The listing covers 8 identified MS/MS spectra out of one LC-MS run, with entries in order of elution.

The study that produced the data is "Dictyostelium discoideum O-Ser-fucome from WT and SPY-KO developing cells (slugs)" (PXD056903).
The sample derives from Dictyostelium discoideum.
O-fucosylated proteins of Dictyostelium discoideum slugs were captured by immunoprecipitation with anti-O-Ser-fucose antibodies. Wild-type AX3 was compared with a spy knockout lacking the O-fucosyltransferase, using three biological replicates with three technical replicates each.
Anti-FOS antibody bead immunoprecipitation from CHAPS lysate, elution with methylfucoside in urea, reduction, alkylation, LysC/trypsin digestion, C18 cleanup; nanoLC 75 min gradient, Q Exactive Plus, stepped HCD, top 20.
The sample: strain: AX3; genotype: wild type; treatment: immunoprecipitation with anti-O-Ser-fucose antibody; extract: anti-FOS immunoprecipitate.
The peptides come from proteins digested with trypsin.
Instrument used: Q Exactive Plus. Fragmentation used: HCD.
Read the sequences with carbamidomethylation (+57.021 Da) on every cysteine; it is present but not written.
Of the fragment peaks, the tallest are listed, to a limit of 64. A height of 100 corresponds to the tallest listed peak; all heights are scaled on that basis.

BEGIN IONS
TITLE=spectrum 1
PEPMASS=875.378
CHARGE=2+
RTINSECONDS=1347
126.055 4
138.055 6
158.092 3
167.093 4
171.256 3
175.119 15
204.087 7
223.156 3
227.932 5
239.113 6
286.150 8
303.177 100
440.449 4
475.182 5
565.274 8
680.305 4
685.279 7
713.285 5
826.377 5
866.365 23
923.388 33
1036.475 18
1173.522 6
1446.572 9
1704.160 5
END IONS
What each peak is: y1+ +R = 175.119 | y2+ +Q = 303.177 | y4+ +FD = 565.274 | y5+ +D = 680.305 | y7+ +GE = 866.365 | y8+ +G = 923.388 | y9+ +L = 1036.475 | y10+ +H = 1173.522 | b5+ = 475.182 | b7+ +TH = 713.285 | b8+ +L = 826.377 | b14+ = 1446.572 | y1-NH3+ = 158.092 | y2-NH3+ = 286.150 | int(TH) = 239.113
Sequences that fit:
  STNGDTHLGGEDFDQR as its M+1 isotope	near certain, 99%

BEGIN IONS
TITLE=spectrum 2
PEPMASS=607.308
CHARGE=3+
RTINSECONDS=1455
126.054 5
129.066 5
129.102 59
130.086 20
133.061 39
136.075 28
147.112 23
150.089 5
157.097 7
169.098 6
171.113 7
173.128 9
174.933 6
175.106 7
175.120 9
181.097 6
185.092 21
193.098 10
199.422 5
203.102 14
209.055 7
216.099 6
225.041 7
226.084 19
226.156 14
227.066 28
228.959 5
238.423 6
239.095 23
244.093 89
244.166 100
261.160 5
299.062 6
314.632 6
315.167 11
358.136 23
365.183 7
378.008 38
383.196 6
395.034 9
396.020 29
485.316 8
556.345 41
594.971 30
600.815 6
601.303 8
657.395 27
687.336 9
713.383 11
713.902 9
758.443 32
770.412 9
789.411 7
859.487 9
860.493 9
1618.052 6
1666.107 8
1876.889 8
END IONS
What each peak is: y1+ +K = 147.112 | y2+ +P = 244.166 | y5+ +AAV = 485.316 | y6+ +A = 556.345 | y7+ +T = 657.395 | y8+ +T = 758.443 | y9+ +T = 859.487 | b2+ +DQ = 244.093 | b3+ +N = 358.136 | y1-H2O+ = 129.102 | y1-NH3+ = 130.086 | y2-H2O+ = 226.156 | b2-H2O+ = 226.084 | b2-NH3+ = 227.066 | a2+ = 216.099 | p-NH3+++ = 601.303 | int(AV) = 171.113 | int(TT-CO) = 175.106 | int(TT-H2O) = 185.092 | int(TT) = 203.102 | int(TAAA) = 315.167 | y9+ isotope = 860.493
Sequences that fit:
  DQNPTTTTTTTTAAAVPK as its M+1 isotope	near certain, 99%

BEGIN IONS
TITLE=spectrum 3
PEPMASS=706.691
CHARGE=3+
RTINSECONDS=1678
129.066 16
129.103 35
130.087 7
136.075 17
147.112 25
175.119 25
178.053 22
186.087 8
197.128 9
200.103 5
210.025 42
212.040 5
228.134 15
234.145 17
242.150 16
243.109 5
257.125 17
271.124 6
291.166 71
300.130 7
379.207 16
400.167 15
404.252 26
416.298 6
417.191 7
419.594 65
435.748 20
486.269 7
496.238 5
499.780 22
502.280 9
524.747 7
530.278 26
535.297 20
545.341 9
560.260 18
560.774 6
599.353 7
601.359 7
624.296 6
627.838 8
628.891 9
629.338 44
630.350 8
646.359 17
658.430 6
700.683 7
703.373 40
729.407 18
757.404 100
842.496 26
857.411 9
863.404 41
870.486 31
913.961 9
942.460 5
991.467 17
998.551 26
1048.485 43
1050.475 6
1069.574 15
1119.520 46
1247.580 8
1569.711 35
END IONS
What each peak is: y1+ +K = 147.112 | y2+ +S = 234.145 | y3+ +G = 291.166 | y4+ +I = 404.252 | y6+ +NQ = 646.359 | y7+ +G = 703.373 | y8+ +C = 863.404 | y9+ +Q = 991.467 | y9++ = 496.238 | y10+ +G = 1048.485 | y10++ = 524.747 | y11+ +A = 1119.520 | y11++ = 560.260 | y12+ +Q = 1247.580 | y12++ = 624.296 | b3+ +MRE = 417.191 | b4+ +I = 530.278 | b5+ +V = 629.338 | b6+ +Q = 757.404 | b6++ = 379.207 | b7+ +I = 870.486 | b7++ = 435.748 | b8+ +Q = 998.551 | b8++ = 499.780 | b9+ +A = 1069.574 | b9++ = 535.297 | b11++ +GQ = 627.838 | b15++ = 857.411 | b16++ +I = 913.961 | b17++ +G = 942.460 | y1-H2O+ = 129.103 | y1-NH3+ = 130.087 | b2-NH3+ = 271.124 | b3-NH3+ = 400.167 | b4-NH3++ = 257.125 | a4+ = 502.280 | a6+ = 729.407 | a7+ = 842.496 | p-NH3+++ = 700.683 | int(AG) = 129.066 | int(GQ) = 186.087 | int(QA) = 200.103 | int(VQ) = 228.134 | int(QI) = 242.150 | int(NQ) = 243.109 | int(GNQ) = 300.130
Sequences that fit:
  MREIVQIQAGQCGNQIGSK as its M+1 isotope	near certain, 99%

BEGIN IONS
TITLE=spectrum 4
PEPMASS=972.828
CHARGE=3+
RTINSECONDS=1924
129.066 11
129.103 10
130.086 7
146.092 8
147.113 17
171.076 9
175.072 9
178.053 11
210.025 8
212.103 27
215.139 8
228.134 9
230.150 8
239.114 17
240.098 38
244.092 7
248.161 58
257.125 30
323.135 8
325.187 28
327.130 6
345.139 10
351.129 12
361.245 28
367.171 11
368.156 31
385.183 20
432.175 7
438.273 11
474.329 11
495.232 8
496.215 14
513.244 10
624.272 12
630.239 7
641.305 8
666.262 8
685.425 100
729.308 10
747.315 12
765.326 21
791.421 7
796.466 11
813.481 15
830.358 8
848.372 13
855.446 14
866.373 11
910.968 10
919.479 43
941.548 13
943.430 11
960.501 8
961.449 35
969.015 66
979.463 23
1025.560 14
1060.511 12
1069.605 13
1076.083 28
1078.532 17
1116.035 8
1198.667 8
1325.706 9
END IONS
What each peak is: y1+ +K = 147.113 | y2+ +T = 248.161 | y3+ +I = 361.245 | y4+ +L = 474.329 | y6+ +PN = 685.425 | y7+ +Q = 813.481 | y8+ +Q = 941.548 | y9+ +Q = 1069.605 | y11+ +QQ = 1325.706 | y13++ +QQ = 791.421 | y14++ +Q = 855.446 | y15++ +Q = 919.479 | y16++ +V = 969.015 | y17++ +I = 1025.560 | y18++ +T = 1076.083 | b2+ +SS = 175.072 | b7+ = 666.262 | b8+ +V = 765.326 | b9+ +T = 866.373 | b10+ +I = 979.463 | b11+ +V = 1078.532 | y1-H2O+ = 129.103 | y1-NH3+ = 130.086 | y2-H2O+ = 230.150 | y7-NH3+ = 796.466 | y15-NH3++ = 910.968 | y16-NH3++ = 960.501 | b3-H2O+ = 244.092 | b4-H2O+ = 345.139 | b5-H2O+ = 432.175 | b8-H2O+ = 747.315 | b9-H2O+ = 848.372 | b10-H2O+ = 961.449 | b11-H2O+ = 1060.511 | int(PN) = 212.103 | int(TI) = 215.139 | int(VQ) = 228.134 | int(QQ) = 257.125 | int(PNL) = 325.187 | int(QQQ) = 385.183 | int(PNLI) = 438.273 | int(QQQQ) = 513.244
Sequences that fit:
  SSSTSSEVTIVQQQQQQQQQPNLITK as its M+1 isotope	near certain, 99%

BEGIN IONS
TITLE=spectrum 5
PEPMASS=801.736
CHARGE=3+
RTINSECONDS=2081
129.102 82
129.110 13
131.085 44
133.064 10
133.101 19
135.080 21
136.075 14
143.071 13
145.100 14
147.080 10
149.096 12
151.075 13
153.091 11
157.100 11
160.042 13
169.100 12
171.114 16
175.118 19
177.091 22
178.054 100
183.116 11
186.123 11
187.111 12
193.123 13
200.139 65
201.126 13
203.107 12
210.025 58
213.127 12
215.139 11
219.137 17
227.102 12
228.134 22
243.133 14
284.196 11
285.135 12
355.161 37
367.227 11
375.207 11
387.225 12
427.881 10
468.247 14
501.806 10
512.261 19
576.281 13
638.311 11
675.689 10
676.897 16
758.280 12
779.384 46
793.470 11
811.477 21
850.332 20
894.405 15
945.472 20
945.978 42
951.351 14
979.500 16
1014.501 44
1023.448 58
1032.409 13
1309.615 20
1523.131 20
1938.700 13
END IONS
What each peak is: y1+ +R = 175.118 | y7+ = 779.384 | y8+ +D = 894.405 | y9+ +E = 1023.448 | y10++ +K = 576.281 | y12+ +TG = 1309.615 | y17++ = 945.472 | b2+ +NL = 228.134 | b3+ +F = 375.207 | b4+ +H = 512.261 | b8+ = 979.500 | a2+ = 200.139 | int(PEQ) = 355.161 | int(PEQL) = 468.247 | immonium Y = 136.075 | y17++ isotope = 945.978
Sequences that fit:
  NLFHPEQLITGKEDAANNYAR as its M+2 isotope	near certain, 99%

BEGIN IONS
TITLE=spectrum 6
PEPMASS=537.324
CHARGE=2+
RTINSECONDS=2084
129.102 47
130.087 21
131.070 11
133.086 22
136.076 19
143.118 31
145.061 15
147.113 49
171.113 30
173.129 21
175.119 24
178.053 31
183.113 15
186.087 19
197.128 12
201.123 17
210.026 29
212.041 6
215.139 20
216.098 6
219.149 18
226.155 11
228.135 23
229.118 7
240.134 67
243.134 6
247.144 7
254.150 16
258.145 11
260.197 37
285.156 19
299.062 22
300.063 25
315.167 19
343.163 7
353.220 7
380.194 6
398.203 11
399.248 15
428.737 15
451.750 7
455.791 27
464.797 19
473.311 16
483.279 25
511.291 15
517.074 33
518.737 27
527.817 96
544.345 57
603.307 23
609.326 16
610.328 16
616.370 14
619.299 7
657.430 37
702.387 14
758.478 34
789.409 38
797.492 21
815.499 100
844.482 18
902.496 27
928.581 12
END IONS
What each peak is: y1+ +K = 147.113 | y2+ +I = 260.197 | y4+ +NV = 473.311 | y5+ +A = 544.345 | y6+ +I = 657.430 | y7+ +T = 758.478 | y8+ +G = 815.499 | y9+ +L = 928.581 | y9++ = 464.797 | b2+ +GS = 145.061 | b3+ +L = 258.145 | b4+ +G = 315.167 | y1-H2O+ = 129.102 | y1-NH3+ = 130.087 | y8-H2O+ = 797.492 | y8-H2O++ = 399.248 | y9-H2O++ = 455.791 | b3-H2O+ = 240.134 | b5-H2O+ = 398.203 | b6-H2O+ = 511.291 | p-H2O++ = 527.817 | int(LG-CO) = 143.118 | int(LG) = 171.113 | int(SL-CO) = 173.129 | int(SL-H2O) = 183.113 | int(AN) = 186.087 | int(TI-H2O) = 197.128 | int(SL) = 201.123 | int(TI) = 215.139 | int(ANV) = 285.156
Sequences that fit:
  GSLGTIANVIK as its M+1 isotope	near certain, 99%

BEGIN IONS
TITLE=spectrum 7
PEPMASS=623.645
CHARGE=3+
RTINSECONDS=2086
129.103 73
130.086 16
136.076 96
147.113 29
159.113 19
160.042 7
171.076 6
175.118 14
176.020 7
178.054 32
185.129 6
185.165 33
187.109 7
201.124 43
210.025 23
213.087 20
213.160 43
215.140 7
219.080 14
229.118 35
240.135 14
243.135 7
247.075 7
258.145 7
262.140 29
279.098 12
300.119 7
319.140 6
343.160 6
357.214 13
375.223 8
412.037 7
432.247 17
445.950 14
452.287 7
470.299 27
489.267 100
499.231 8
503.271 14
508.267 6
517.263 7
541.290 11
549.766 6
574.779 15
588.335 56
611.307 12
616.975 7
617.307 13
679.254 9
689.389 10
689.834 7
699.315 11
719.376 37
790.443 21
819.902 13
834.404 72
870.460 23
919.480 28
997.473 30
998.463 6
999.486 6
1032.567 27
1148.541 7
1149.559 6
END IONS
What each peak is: y1+ +K = 147.113 | y2+ +D = 262.140 | y3+ +L = 375.223 | y4+ +G = 432.247 | y5+ +G = 489.267 | y6+ +V = 588.335 | y7+ +M = 719.376 | y8+ +D = 834.404 | y9+ +Y = 997.473 | y9++ = 499.231 | y10++ +T = 549.766 | y13++ +PDS = 699.315 | y15++ +KI = 819.902 | b2+ +VE = 229.118 | b3+ +K = 357.214 | b4+ +I = 470.299 | b8+ = 870.460 | b9++ +Y = 517.263 | b10+ +D = 1148.541 | b10++ = 574.779 | b12++ +MV = 689.834 | y1-H2O+ = 129.103 | y1-NH3+ = 130.086 | b4-H2O+ = 452.287 | a2+ = 201.124 | p-H2O+++ = 616.975 | p-NH3+++ = 617.307 | int(PD) = 213.087 | int(DM-CO) = 219.080 | int(EK-H2O) = 240.135 | int(DM) = 247.075 | int(EK) = 258.145 | int(YD) = 279.098 | int(PDS) = 300.119 | int(GGLD) = 343.160 | int(PDSTYD) = 679.254 | immonium Y = 136.076
Sequences that fit:
  VEKIPDSTYDMVGGLDK as its M+2 isotope	near certain, 99%

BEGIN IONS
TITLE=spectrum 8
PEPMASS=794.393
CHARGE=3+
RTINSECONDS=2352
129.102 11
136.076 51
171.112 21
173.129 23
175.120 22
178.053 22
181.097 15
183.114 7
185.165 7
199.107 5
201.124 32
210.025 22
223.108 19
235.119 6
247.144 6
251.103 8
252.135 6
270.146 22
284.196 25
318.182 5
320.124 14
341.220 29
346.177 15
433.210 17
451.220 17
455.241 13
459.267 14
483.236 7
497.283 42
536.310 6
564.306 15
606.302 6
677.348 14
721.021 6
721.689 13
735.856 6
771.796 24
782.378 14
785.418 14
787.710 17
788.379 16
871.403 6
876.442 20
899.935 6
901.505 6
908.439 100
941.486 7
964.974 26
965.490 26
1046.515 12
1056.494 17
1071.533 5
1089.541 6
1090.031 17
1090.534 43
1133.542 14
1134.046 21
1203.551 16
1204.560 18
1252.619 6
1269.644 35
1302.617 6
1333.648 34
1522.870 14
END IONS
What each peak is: y1+ +R = 175.120 | y4+ +GNI = 459.267 | y5+ +M[Oxidation] = 606.302 | y6+ +A = 677.348 | y12+ = 1333.648 | y13++ +H = 735.856 | y16++ +PTF = 908.439 | y17++ +L = 964.974 | y19++ +SY = 1090.031 | y20++ +S = 1133.542 | b2+ +LS = 201.124 | b4+ +SY = 451.220 | b5+ +L = 564.306 | b9+ = 1046.515 | y12-CH4SO+ = 1269.644 | y16-CH4SO++ = 876.442 | y16-NH3++ = 899.935 | b2-H2O+ = 183.114 | b3-H2O+ = 270.146 | b4-H2O+ = 433.210 | a2+ = 173.129 | a5+ = 536.310 | p-H2O+++ = 787.710 | int(PT-CO) = 171.112 | int(PT-H2O) = 181.097 | int(PT) = 199.107 | int(SY-CO) = 223.108 | int(HP) = 235.119 | int(SY) = 251.103 | int(PTF) = 346.177 | int(PTFH) = 483.236 | immonium Y = 136.076 | y19++ isotope = 1090.534 | y20++ isotope = 1134.046
Sequences that fit:
  LSSYLPTFHPTSEELAM[Oxidation]GNIR as its M+2 isotope	near certain, 99%